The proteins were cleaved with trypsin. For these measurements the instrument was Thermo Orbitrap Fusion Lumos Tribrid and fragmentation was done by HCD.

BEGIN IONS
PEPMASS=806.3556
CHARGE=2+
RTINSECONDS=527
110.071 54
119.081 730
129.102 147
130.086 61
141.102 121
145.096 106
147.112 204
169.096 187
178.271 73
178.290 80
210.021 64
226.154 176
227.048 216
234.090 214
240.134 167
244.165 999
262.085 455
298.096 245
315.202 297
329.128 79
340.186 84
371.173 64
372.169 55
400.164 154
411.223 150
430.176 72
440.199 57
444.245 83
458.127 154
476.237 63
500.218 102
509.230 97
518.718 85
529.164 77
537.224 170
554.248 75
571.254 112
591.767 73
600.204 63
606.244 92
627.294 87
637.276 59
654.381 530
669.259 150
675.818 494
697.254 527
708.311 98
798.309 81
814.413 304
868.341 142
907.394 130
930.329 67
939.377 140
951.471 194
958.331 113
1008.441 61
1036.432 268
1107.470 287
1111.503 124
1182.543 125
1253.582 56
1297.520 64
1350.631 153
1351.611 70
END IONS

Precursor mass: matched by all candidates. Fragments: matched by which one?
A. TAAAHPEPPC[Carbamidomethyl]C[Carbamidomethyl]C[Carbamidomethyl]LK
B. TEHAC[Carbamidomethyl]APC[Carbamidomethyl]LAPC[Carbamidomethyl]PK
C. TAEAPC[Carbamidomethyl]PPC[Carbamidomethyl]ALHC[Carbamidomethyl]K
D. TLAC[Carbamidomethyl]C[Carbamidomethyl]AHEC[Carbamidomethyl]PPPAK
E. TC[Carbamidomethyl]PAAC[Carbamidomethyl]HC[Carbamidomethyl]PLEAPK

E

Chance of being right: 99%
Labelled peaks:
110.07: Imm-H
129.10: y1-H2O
130.09: y1-NH3
141.10: int PA-CO
147.11: y1
169.10: int PA
226.15: y2-H2O
234.09: a2
240.13: int PAA
244.17: y2
262.09: b2
298.10: int C[Carbamidomethyl]H
315.20: y3
329.13: int C[Carbamidomethyl]PA
340.19: int PLE
371.17: int C[Carbamidomethyl]PL
400.16: int C[Carbamidomethyl]PAA
411.22: int PLEA
430.18: b4
444.25: y4
458.13: int C[Carbamidomethyl]HC[Carbamidomethyl]
476.24: y8++
500.22: int C[Carbamidomethyl]PLE
529.16: int AC[Carbamidomethyl]HC[Carbamidomethyl]
537.22: int PAAC[Carbamidomethyl]H
591.77: y10++
627.29: y11++
654.38: y6
675.82: y12++
697.25: int PAAC[Carbamidomethyl]HC[Carbamidomethyl]
798.31: b7
814.41: y7
951.47: y8
958.33: b8
1111.50: y9
1182.54: y10
1253.58: y11
1297.52: b11
1350.63: y12